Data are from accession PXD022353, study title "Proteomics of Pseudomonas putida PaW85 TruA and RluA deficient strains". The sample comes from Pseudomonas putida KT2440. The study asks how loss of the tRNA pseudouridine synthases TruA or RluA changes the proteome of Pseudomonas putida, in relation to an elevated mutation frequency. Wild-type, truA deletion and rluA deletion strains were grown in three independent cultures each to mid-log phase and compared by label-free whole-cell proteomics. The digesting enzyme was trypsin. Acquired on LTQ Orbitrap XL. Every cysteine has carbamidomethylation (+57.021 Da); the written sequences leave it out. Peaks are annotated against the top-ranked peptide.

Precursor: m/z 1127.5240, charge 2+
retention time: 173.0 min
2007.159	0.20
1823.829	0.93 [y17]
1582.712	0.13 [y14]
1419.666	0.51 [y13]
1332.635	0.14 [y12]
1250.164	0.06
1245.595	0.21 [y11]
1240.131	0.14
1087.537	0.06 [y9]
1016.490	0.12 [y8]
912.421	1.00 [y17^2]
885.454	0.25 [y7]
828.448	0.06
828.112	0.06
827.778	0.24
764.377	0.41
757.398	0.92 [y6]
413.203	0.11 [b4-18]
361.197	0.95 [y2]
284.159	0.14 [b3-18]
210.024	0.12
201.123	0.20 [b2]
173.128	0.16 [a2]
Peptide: SITEPGSYSSGTAMQPLADWR
Probability correct: 99%
Mods: none; Share of listed intensity explained: 82%; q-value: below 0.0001; Observed mass: 2253.033 Da